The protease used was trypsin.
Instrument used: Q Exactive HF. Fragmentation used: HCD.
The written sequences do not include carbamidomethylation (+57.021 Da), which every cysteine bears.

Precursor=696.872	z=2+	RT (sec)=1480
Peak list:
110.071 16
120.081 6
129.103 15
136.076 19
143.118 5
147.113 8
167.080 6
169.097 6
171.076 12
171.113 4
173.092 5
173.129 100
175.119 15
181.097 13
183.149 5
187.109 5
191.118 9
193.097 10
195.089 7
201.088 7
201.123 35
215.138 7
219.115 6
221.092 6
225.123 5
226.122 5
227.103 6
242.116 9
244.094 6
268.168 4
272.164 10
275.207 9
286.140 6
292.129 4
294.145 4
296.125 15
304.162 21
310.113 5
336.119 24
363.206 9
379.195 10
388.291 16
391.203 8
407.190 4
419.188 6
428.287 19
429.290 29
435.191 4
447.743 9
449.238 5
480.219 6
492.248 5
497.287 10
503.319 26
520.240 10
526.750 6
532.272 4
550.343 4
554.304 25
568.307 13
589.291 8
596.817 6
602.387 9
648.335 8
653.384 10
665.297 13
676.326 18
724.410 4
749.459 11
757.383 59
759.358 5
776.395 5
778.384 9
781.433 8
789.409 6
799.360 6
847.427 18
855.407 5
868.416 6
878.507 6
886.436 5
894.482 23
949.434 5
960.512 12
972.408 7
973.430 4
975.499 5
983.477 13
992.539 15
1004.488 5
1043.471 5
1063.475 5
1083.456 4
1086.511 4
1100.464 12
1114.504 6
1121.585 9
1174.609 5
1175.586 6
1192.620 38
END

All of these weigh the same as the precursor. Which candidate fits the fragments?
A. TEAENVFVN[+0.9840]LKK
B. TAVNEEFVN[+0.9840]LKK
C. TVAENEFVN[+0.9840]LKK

Choose C, TVAENEFVN[+0.9840]LKK.

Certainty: very high
Fragment annotation: 147.113: y1 +K; 275.207: y2 +K; 388.291: y3 +L; 503.319: y4 +N[+0.9840]; 602.387: y5 +V; 749.459: y6 +F; 878.507: y7 +E; 992.539: y8 +N; 1121.585: y9 +E; 1192.620: y10 +A; 596.817: y10 2+; 201.123: b2 +TV; 272.164: b3 +A; 129.103: y1-H2O; 1174.609: y10-H2O; 1175.586: y10-NH3; 173.129: a2; 120.081: immonium F